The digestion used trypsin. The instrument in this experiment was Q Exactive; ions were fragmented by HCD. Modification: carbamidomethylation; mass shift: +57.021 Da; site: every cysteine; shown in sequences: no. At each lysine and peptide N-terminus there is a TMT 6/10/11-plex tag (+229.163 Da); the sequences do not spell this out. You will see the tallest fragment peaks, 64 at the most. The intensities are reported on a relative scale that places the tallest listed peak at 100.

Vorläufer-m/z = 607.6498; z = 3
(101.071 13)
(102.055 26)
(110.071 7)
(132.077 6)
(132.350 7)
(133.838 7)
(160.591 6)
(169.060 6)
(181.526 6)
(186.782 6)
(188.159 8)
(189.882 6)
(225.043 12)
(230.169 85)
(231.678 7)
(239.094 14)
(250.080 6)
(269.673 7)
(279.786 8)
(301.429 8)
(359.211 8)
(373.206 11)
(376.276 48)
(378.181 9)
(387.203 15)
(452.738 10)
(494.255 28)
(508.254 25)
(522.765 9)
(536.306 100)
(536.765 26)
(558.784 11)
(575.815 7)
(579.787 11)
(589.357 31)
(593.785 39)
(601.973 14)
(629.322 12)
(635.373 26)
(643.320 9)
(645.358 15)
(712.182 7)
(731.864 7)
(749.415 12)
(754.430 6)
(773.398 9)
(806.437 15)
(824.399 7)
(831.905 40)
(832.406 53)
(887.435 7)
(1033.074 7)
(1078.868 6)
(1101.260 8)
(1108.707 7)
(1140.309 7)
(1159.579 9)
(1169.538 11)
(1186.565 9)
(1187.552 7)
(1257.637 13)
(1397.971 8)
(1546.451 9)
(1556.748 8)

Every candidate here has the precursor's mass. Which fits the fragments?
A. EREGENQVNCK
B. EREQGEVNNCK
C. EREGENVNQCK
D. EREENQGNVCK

D fits best. Matched b and y ions by option: 7 for A, 5 for B, 5 for C and 15 for D.

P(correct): 0.99
Explained peaks: {"536.31": "y2", "230.17": "intact tag", "376.28": "y1", "593.79": "b8^2", "635.37": "y3", "536.77": "b7^2", "102.06": "imm E", "508.25": "b6^2", "806.44": "y5", "387.20": "b4^2", "601.97": "prec-17^3", "101.07": "imm Q", "749.42": "y4", "1169.54": "b8-17", "1186.57": "b8", "643.32": "b9^2", "773.40": "b4", "1159.58": "y8-18", "359.21": "b1", "731.86": "y10^2", "887.44": "b5"}